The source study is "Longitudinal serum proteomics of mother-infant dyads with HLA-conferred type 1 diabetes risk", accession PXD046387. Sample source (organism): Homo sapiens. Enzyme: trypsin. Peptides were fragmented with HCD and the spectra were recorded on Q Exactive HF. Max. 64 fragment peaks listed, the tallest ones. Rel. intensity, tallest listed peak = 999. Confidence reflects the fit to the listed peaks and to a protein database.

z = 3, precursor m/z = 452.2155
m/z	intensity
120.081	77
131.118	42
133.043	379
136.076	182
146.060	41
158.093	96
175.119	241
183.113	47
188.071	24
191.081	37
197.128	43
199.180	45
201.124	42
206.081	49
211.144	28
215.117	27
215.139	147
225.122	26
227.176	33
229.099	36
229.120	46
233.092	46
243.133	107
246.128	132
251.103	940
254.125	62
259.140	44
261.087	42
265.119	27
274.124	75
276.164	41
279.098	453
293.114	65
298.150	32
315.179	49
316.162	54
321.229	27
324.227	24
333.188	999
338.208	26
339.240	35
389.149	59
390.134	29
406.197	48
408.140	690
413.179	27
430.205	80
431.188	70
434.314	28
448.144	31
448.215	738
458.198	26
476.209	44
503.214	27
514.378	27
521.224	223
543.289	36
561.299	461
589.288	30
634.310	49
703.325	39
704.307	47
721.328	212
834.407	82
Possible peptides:
1. DYELLC(+57.02)LDGTR | 99%
Elemental formula: C57H91N15O21S
Theoretical neutral mass: 1353.6235 Da
Share of listed intensity explained: 88%
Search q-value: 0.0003
From protein: Serotransferrin (TF, P02787)
Protein positions: 577-587
Organism: Homo sapiens
Neutral mass: 1353.625 Da
Order taken from the database: D1-Y2
Explained peaks: imm. C(cam) at 133.043; imm. Y at 136.076; y1-NH3+ at 158.093; y1+ at 175.119; int LL-CO at 199.180; int LD-CO at 201.124; int EL-CO at 215.139; int EL-H2O at 225.122; int LL at 227.176; int LD at 229.120; int EL at 243.133; int LC(+57.02)-CO at 246.128; a2+ at 251.103; y2-NH3+ at 259.140; b2-H2O+ at 261.087; int YE-CO at 265.119; int LC(+57.02) at 274.124; y2+ at 276.164; b2+ at 279.098; int YE at 293.114; y3-H2O+ at 315.179; y3-NH3+ at 316.162; y3+ at 333.188; int C(+57.02)LD at 389.149; int YEL at 406.197; b3+ at 408.140; y4-H2O+ at 430.205; y4-NH3+ at 431.188; y4+ at 448.215; b4-H2O+ at 503.214; b4+ at 521.224; y5-H2O+ at 543.289; y5+ at 561.299; b5+ at 634.310; y6-H2O+ at 703.325; y6-NH3+ at 704.307; y6+ at 721.328; y7+ at 834.407